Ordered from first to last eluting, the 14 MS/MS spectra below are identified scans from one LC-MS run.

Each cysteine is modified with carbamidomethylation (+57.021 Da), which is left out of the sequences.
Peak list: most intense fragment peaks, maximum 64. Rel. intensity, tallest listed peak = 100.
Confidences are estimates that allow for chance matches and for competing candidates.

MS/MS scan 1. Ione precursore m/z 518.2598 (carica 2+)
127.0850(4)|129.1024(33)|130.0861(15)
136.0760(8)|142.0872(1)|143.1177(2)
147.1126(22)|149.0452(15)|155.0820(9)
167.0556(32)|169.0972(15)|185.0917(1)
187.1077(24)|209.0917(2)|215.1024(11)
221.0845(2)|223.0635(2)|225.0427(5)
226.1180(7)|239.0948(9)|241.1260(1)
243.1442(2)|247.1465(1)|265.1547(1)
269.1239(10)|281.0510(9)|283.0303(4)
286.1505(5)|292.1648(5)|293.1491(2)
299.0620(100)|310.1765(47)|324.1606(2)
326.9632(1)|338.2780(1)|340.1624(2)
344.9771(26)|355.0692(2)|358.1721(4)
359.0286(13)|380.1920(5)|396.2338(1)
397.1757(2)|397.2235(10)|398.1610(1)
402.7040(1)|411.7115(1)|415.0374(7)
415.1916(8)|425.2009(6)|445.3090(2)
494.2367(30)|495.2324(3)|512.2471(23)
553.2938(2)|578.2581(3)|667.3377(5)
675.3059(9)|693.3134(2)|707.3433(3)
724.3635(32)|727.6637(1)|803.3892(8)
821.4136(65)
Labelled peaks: 147.1126 (y1), 310.1765 (y2), 425.2009 (y3), 553.2938 (y4), 667.3377 (y5), 724.3635 (y6), 821.4136 (y7), 215.1024 (b2), 129.1024 (y1-H2O), 130.0861 (y1-NH3), 292.1648 (y2-H2O), 293.1491 (y2-NH3), 707.3433 (y6-NH3), 803.3892 (y7-H2O), 402.7040 (y7-NH3++), 187.1077 (a2), 269.1239 (internal-PGN), 358.1721 (internal-NKD), 415.1916 (internal-GNKD), 512.2471 (internal-PGNKD), 675.3059 (internal-PGNKDY), 136.0760 (imm(Y))
ID: VDPGNKDYK
Confidence: very high

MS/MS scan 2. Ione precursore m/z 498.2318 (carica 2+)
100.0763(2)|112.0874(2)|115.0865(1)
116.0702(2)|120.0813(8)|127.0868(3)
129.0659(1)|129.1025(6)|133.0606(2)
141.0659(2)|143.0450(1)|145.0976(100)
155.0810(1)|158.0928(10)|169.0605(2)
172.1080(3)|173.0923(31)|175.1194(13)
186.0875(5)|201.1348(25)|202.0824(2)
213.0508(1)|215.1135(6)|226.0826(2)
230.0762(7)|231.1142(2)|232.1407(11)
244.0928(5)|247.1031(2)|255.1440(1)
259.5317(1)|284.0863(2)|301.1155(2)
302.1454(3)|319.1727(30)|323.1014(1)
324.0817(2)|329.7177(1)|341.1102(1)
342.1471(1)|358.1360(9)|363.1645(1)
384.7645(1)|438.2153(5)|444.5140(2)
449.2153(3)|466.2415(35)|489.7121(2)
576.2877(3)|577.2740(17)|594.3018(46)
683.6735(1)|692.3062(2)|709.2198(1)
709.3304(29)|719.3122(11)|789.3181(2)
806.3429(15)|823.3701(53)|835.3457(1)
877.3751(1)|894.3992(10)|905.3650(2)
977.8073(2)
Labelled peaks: 175.1194 (y1), 232.1407 (y2), 319.1727 (y3), 466.2415 (y4), 594.3018 (y5), 709.3304 (y6), 823.3701 (y7), 894.3992 (y8), 173.0923 (b2), 158.0928 (y1-NH3), 215.1135 (y2-NH3), 302.1454 (y3-NH3), 449.2153 (y4-NH3), 576.2877 (y5-H2O), 577.2740 (y5-NH3), 692.3062 (y6-NH3), 806.3429 (y7-NH3), 877.3751 (y8-NH3), 155.0810 (b2-H2O), 145.0976 (a2), 186.0875 (internal-AN), 202.0824 (internal-ND-CO), 230.0762 (internal-ND), 244.0928 (internal-DQ), 301.1155 (internal-AND), 358.1360 (internal-NDQ), 363.1645 (internal-QFS), 112.0874 (imm(R-NH3)), 120.0813 (imm(F))
ID: TANDQFSGR
Confidence: very high

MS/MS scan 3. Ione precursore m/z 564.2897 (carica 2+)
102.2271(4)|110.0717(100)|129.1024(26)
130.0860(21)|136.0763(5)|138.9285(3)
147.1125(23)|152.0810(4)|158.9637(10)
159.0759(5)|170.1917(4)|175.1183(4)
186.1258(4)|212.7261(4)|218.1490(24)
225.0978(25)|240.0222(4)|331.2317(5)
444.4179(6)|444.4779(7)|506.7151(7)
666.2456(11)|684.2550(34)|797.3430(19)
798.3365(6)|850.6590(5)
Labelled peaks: 147.1125 (y1), 218.1490 (y2), 331.2317 (y3), 225.0978 (b2), 684.2550 (b7), 797.3430 (b8), 129.1024 (y1-H2O), 130.0860 (y1-NH3), 666.2456 (b7-H2O), 159.0759 (internal-SA), 110.0717 (imm(H))
ID: HSAGDSEIIAK
Confidence: very high

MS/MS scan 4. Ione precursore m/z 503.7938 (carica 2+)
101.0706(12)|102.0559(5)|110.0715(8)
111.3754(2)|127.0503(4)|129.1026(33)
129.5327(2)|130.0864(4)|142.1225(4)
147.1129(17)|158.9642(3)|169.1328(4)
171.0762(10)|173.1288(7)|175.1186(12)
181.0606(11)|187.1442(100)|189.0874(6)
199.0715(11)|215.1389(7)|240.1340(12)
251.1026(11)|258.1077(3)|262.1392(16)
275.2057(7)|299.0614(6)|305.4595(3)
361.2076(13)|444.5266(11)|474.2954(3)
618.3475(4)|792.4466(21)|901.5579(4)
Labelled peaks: 147.1129 (y1), 275.2057 (y2), 792.4466 (y7), 215.1389 (b2), 129.1026 (y1-H2O), 130.0864 (y1-NH3), 187.1442 (a2), 171.0762 (internal-TS-H2O), 189.0874 (internal-TS), 102.0559 (imm(E))
ID: TITSSLEKK
Confidence: high

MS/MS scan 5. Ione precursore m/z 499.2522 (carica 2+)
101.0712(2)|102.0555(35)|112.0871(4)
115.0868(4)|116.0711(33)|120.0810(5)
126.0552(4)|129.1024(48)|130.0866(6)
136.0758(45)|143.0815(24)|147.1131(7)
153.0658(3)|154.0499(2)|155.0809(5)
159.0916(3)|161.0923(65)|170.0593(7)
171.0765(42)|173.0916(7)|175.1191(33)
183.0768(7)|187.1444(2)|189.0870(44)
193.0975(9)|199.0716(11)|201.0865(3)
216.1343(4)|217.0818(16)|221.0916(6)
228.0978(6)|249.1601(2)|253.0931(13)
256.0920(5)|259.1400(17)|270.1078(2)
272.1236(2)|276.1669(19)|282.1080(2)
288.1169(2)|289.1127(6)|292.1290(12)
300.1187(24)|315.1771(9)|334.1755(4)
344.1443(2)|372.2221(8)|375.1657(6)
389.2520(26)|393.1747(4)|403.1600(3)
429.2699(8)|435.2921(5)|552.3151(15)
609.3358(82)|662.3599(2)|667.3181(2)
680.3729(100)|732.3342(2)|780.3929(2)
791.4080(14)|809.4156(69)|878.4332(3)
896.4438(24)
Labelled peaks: 175.1191 (y1), 276.1669 (y2), 389.2520 (y3), 552.3151 (y4), 609.3358 (y5), 680.3729 (y6), 809.4156 (y7), 896.4438 (y8), 189.0870 (b2), 259.1400 (y2-NH3), 372.2221 (y3-NH3), 662.3599 (y6-H2O), 791.4080 (y7-H2O), 878.4332 (y8-H2O), 171.0765 (b2-H2O), 300.1187 (b3-H2O), 161.0923 (a2), 173.0916 (internal-EA-CO), 183.0768 (internal-EA-H2O), 193.0975 (internal-GY-CO), 199.0716 (internal-SE-H2O), 201.0865 (internal-EA), 217.0818 (internal-SE), 221.0916 (internal-GY), 270.1078 (internal-SEA-H2O), 288.1169 (internal-SEA), 292.1290 (internal-AGY), 334.1755 (internal-GYL), 102.0555 (imm(E)), 112.0871 (imm(R-NH3)), 136.0758 (imm(Y))
ID: TSEAGYLTR
Confidence: very high

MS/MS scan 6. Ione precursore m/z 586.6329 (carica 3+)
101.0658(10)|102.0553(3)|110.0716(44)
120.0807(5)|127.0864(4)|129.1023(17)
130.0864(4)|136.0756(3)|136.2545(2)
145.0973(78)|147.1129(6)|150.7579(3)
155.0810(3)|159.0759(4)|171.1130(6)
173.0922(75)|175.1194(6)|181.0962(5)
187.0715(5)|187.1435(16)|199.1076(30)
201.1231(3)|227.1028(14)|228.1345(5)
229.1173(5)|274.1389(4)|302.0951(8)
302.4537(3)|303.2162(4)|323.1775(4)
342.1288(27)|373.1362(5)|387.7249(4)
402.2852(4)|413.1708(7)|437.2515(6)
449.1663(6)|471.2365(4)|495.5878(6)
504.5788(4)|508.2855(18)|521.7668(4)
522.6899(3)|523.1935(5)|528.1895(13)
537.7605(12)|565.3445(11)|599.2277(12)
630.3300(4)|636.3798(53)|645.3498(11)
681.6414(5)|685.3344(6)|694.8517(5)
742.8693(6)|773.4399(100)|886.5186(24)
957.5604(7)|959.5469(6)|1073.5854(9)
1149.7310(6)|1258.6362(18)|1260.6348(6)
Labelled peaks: 147.1129 (y1), 303.2162 (y2), 402.2852 (y3), 565.3445 (y4), 636.3798 (y5), 773.4399 (y6), 886.5186 (y7), 957.5604 (y8), 1258.6362 (y11), 742.8693 (y13++), 495.5878 (y13+++), 173.0922 (b2), 274.1389 (b3), 129.1023 (y1-H2O), 130.0864 (y1-NH3), 685.3344 (y12-H2O++), 155.0810 (b2-H2O), 145.0973 (a2), 159.0759 (internal-DA-CO), 171.1130 (internal-TP-CO), 181.0962 (internal-TP-H2O), 187.0715 (internal-DA), 199.1076 (internal-TP), 227.1028 (internal-PE), 302.0951 (internal-DAD), 342.1288 (internal-PED), 373.1362 (internal-DADA), 471.2365 (internal-HAYV), 528.1895 (internal-PEDAD), 599.2277 (internal-PEDADA), 102.0553 (imm(E)), 110.0716 (imm(H)), 136.0756 (imm(Y))
ID: TATPEDADAIHAYVRK
Confidence: very high

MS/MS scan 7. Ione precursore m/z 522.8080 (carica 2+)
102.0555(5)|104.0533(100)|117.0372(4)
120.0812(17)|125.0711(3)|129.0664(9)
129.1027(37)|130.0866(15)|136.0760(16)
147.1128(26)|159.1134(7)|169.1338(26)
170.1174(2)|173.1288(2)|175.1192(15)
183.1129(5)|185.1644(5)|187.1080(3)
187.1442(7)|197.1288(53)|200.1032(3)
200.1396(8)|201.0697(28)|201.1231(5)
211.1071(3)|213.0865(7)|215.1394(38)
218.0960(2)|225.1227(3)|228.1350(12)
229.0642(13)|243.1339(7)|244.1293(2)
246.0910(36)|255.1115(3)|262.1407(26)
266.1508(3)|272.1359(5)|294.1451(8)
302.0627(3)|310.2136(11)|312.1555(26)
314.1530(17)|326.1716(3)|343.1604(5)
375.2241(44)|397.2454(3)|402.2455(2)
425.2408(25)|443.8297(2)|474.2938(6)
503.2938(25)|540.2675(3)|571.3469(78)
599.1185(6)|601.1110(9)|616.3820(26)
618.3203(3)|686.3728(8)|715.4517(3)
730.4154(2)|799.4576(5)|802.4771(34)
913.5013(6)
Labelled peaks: 175.1192 (y1), 402.2455 (y3), 503.2938 (y4), 616.3820 (y5), 715.4517 (y6), 802.4771 (y7), 243.1339 (b2), 272.1359 (y2-NH3), 225.1227 (b2-H2O), 312.1555 (b3-H2O), 102.0555 (a1), 215.1394 (a2)
ID: EISVITLNR
Confidence: very high
Likely also present: MNLDPVLDK, charge 2, m/z 522.77; its peaks: 147.1128 (y1), 246.0910 (b2), 262.1407 (y2), 375.2241 (y3), 474.2938 (y4), 571.3469 (y5), 686.3728 (y6), 799.4576 (y7), 913.5013 (y8)

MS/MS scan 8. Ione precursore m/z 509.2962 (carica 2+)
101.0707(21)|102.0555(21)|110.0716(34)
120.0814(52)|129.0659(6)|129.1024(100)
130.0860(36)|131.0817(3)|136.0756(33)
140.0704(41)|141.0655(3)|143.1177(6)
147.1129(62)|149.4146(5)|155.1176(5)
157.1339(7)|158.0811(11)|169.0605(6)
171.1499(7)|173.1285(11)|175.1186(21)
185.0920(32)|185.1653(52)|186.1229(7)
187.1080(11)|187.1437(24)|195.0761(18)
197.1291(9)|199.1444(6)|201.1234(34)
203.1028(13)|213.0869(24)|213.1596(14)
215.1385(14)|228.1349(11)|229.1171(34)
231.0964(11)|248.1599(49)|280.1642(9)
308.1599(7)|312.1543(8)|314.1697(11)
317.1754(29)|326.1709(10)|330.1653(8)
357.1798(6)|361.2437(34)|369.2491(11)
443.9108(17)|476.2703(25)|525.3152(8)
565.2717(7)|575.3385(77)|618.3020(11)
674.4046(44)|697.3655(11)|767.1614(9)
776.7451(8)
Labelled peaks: 147.1129 (y1), 248.1599 (y2), 361.2437 (y3), 476.2703 (y4), 575.3385 (y5), 674.4046 (y6), 231.0964 (b2), 129.1024 (y1-H2O), 130.0860 (y1-NH3), 213.0869 (b2-H2O), 326.1709 (b3-H2O), 102.0555 (a1), 203.1028 (a2), 312.1543 (internal-DLT-H2O), 314.1697 (internal-VVD), 330.1653 (internal-DLT)
ID: ETLVVDLTK
Confidence: very high

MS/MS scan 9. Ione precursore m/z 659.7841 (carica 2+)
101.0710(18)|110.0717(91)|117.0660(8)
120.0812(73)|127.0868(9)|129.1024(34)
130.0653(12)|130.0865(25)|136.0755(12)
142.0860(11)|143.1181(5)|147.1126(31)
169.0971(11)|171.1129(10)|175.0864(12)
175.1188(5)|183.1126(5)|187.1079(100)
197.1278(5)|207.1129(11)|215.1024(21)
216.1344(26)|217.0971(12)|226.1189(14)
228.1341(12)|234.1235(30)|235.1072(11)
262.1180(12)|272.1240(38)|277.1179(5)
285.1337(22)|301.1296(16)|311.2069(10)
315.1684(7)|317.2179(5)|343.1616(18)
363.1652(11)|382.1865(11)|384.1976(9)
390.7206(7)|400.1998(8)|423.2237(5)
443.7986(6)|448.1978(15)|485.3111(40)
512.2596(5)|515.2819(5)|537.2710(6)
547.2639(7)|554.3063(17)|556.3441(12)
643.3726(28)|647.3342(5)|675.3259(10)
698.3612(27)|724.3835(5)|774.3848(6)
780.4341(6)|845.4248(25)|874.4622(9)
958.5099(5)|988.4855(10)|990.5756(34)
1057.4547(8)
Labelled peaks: 147.1126 (y1), 423.2237 (y3), 537.2710 (y4), 1057.4547 (y8), 262.1180 (b2), 129.1024 (y1-H2O), 130.0865 (y1-NH3), 234.1235 (a2), 120.0812 (imm(F))
ID: NFDEFENFEK
Confidence: high
Likely also present: DVGAVFHYVPLHSAPAGIK, charge 3, m/z 660.02; its peaks: 215.1024 (b2), 272.1240 (b3), 317.2179 (y3), 343.1616 (b4), 485.3111 (y5), 556.3441 (y6), 643.3726 (y7), 780.4341 (y8), 988.4855 (b9), 990.5756 (y10)

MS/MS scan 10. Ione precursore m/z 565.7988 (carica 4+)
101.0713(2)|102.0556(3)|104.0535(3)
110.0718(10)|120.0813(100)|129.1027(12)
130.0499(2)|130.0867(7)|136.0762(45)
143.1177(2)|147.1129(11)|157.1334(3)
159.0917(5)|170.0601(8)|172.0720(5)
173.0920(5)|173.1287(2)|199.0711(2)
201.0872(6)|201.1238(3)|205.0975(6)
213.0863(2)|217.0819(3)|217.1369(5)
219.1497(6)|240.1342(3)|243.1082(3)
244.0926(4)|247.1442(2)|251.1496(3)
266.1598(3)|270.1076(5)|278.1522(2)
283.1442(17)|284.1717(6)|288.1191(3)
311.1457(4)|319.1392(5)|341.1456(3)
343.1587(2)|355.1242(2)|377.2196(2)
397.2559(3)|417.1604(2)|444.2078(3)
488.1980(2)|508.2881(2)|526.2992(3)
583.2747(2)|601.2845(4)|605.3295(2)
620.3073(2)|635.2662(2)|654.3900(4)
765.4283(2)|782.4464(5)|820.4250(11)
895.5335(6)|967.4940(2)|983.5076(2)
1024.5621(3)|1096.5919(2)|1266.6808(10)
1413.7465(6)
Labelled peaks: 147.1129 (y1), 284.1717 (y2), 397.2559 (y3), 526.2992 (y4), 654.3900 (y5), 782.4464 (y6), 895.5335 (y7), 605.3295 (y10++), 1266.6808 (y11), 1413.7465 (y12), 601.2845 (b6), 129.1027 (y1-H2O), 130.0867 (y1-NH3), 266.1598 (y2-H2O), 508.2881 (y4-H2O), 765.4283 (y6-NH3), 583.2747 (b6-H2O), 157.1334 (a2), 172.0720 (internal-GN), 173.0920 (internal-TA), 199.0711 (internal-DT-H2O), 201.0872 (internal-AE), 205.0975 (internal-FG), 217.0819 (internal-DT), 219.1497 (internal-FV-CO), 243.1082 (internal-GNA), 247.1442 (internal-FV), 251.1496 (internal-LH), 270.1076 (internal-ADT-H2O), 288.1191 (internal-ADT), 319.1392 (internal-FGN), 417.1604 (internal-DTAE), 101.0713 (imm(Q)), 102.0556 (imm(E)), 110.0718 (imm(H)), 120.0813 (imm(F))
ID: IADTAEFVFGNAEIQKELHK
Confidence: very high
Likely also present: YFSLNEVMK, charge 2, m/z 565.78; its peaks: 278.1522 (y2), 377.2196 (y3), 620.3073 (y5), 820.4250 (y7), 967.4940 (y8)

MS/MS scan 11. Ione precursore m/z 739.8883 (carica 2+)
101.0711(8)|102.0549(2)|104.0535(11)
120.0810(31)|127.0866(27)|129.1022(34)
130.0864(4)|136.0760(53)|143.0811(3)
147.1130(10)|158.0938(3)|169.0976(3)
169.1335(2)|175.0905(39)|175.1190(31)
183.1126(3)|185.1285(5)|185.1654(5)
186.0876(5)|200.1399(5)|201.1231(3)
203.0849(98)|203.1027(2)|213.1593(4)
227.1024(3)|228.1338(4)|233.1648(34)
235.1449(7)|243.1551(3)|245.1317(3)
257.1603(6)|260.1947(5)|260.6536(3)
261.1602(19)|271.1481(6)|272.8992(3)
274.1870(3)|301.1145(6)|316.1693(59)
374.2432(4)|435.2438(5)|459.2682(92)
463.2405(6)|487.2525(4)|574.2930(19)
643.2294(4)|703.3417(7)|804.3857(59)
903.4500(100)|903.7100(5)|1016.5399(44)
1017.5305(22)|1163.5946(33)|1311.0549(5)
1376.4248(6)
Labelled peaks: 175.1190 (y1), 274.1870 (y2), 459.2682 (y4), 574.2930 (y5), 703.3417 (y6), 804.3857 (y7), 903.4500 (y8), 1016.5399 (y9), 1163.5946 (y10), 203.0849 (b2), 316.1693 (b3), 463.2405 (b4), 158.0938 (y1-NH3), 257.1603 (y2-NH3), 175.0905 (a2), 435.2438 (a4), 183.1126 (internal-VT-H2O), 185.1654 (internal-IV-CO), 186.0876 (internal-GQ), 200.1399 (internal-QV-CO), 201.1231 (internal-VT), 213.1593 (internal-IV), 228.1338 (internal-QV), 233.1648 (internal-LF-CO), 245.1317 (internal-ML), 261.1602 (internal-LF), 301.1145 (internal-DGQ), 374.2432 (internal-LFI), 101.0711 (imm(Q)), 102.0549 (imm(E)), 104.0535 (imm(M)), 120.0810 (imm(F))
ID: AMLFIVTEDGQVR
Confidence: very high

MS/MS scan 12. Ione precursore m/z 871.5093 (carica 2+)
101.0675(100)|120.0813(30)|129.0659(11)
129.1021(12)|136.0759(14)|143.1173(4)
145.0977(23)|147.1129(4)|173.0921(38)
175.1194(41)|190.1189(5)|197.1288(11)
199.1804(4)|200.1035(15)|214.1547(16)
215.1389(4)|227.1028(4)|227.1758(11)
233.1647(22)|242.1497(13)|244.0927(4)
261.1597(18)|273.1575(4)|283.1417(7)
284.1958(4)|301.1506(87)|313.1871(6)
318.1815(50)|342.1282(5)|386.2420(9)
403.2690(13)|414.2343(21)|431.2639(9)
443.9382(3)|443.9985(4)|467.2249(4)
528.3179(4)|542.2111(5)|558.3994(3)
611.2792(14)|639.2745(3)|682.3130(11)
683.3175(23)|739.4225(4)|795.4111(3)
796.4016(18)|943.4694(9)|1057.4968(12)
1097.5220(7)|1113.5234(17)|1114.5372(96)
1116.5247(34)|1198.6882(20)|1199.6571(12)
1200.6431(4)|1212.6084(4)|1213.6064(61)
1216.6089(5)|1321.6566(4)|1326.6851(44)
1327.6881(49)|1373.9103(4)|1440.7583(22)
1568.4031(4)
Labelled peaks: 147.1129 (y1), 558.3994 (y5), 261.1597 (b2), 318.1815 (b3), 431.2639 (b4), 129.1021 (y1-H2O), 233.1647 (a2), 403.2690 (a4), 120.0813 (imm(F))
ID: IFGILPEDEAVGLIKK
Confidence: high

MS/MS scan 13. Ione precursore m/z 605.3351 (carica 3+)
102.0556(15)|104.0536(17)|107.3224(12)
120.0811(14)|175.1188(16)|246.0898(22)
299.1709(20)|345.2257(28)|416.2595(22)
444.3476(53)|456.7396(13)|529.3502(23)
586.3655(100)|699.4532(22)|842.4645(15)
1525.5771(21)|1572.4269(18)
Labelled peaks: 175.1188 (y1), 345.2257 (y3), 416.2595 (y4), 529.3502 (y5), 586.3655 (y6), 699.4532 (y7), 246.0898 (b2), 299.1709 (internal-IGQ), 102.0556 (imm(E)), 104.0536 (imm(M))
ID: MNIGQILESELGLAGLR
Confidence: high

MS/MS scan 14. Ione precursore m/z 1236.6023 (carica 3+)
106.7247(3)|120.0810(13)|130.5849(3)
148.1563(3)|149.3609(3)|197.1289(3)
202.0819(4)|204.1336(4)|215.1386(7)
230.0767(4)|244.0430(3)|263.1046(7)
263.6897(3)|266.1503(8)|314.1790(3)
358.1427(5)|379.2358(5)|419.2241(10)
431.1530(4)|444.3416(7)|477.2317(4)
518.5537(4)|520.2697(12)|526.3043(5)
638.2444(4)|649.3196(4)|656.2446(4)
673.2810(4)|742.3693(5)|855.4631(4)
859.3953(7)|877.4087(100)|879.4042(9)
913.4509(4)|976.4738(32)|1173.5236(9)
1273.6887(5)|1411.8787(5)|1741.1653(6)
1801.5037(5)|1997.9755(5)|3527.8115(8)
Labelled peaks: 204.1336 (y2), 419.2241 (y4), 520.2697 (y5), 649.3196 (y6), 877.4087 (y8), 976.4738 (y9), 1273.6887 (y12), 263.1046 (b2), 477.2317 (b4), 742.3693 (b7), 855.4631 (b8), 314.1790 (y3-H2O), 859.3953 (y8-H2O), 197.1289 (internal-VP), 202.0819 (internal-SN), 215.1386 (internal-LT), 230.0767 (internal-DN), 266.1503 (internal-PPA), 358.1427 (internal-PME), 379.2358 (internal-PPAL), 431.1530 (internal-SNND), 526.3043 (internal-PPALF), 120.0810 (imm(F))
ID: FDLTPPALFTGDNMEISNNDIEALIVPMETSQGK
Confidence: high

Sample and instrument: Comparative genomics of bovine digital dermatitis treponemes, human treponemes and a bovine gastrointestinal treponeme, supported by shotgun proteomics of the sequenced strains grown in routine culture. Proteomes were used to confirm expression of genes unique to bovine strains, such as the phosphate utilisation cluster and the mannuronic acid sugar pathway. Recorded for this sample: material: cell pellet. Enzyme used for proteolysis: trypsin. Acquisition instrument: Q Exactive.